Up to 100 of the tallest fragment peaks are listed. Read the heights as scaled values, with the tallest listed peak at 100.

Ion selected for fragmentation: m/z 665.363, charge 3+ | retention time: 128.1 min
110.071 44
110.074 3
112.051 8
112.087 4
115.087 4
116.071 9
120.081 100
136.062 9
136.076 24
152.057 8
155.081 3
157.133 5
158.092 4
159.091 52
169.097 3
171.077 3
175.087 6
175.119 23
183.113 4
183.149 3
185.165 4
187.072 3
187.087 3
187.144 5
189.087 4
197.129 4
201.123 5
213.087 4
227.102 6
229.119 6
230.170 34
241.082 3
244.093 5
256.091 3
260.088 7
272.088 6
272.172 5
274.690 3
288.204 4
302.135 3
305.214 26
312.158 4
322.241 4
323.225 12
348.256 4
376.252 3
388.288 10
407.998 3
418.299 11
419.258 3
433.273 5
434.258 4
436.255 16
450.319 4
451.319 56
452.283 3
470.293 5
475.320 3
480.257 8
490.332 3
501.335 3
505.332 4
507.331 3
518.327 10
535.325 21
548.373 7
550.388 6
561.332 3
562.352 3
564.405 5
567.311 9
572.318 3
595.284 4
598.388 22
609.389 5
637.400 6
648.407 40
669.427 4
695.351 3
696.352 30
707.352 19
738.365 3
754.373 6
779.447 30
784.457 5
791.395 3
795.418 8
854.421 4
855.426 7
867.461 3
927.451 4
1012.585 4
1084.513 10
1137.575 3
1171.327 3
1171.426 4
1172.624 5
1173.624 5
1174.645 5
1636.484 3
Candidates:
- [+304.2071]-MVLMWTSGDAFK[+304.2071]	0.99
Chemical formula: C79[13C]14H146N16[15N]4O23S2
Intensity explained: 41%
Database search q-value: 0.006
Protein: Solute carrier family 66 member 2 (SLC66A2, Q8N2U9)
Residues: 206-217
Stretches of unproven order: W5-G8
What each peak is: 120.081 = Imm-F; 159.091 = Imm-W; 244.093 = internal GDA; 260.088 = internal SGD; 305.214 = cleaved tag; 436.255 = b1; 451.319 = y1; 507.331 = a2; 535.325 = b2; 598.388 = y2; 648.407 = b3; 669.427 = y3; 779.447 = b4; 784.457 = y4

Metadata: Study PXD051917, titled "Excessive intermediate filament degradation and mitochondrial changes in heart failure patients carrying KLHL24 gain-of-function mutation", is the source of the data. Sample origin: Homo sapiens. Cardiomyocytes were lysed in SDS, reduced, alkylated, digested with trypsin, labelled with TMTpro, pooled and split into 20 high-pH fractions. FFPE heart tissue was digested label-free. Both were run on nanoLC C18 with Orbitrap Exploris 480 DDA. The protease here was trypsin. Mass spectrometer: Orbitrap Exploris 480. Fragmentation method: HCD.